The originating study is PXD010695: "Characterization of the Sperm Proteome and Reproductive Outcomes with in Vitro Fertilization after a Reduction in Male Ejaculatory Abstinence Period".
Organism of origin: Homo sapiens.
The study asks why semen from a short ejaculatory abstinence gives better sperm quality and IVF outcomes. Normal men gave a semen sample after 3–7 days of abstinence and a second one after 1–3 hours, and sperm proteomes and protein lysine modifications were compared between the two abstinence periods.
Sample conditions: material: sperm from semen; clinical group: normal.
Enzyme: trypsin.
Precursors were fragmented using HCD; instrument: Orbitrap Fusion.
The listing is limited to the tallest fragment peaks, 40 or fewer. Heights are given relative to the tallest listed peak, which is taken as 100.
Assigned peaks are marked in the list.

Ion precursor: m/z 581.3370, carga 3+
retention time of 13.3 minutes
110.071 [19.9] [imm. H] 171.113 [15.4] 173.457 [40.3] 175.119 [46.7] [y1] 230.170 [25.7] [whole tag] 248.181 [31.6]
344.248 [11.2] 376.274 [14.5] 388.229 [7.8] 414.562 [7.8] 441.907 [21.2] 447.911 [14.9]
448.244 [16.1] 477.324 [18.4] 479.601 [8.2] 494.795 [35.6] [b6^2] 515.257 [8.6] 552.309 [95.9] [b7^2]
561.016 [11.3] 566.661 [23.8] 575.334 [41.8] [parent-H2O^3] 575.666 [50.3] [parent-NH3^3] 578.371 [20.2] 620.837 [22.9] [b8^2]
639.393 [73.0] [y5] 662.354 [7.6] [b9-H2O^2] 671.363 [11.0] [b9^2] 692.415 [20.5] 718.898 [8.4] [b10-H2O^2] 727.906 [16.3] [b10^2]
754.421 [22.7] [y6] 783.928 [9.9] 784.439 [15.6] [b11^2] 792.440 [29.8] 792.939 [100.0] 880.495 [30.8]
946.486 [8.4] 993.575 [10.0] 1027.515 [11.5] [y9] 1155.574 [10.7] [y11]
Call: [+229.1629]-K[+229.1629]GAGTDDHTLIR
ID confidence: confident
Modifications: a TMT 6/10/11-plex tag on the N-terminus and a TMT 6/10/11-plex tag on K1 | Formula: C69[13C]8H130N20[15N]2O23 | Calculated mass: 1740.9888 Da | Precursor mass error: +0.2 ppm | Cleavages seen: 8 of 11 | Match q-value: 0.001 | From protein: Annexin A5 (ANXA5, P08758) | Protein positions: 260-271 | Observed mass: 1740.989 Da | Specificity: one end was not made by the enzyme | Stretches of unproven order: G2-A3, G4-D6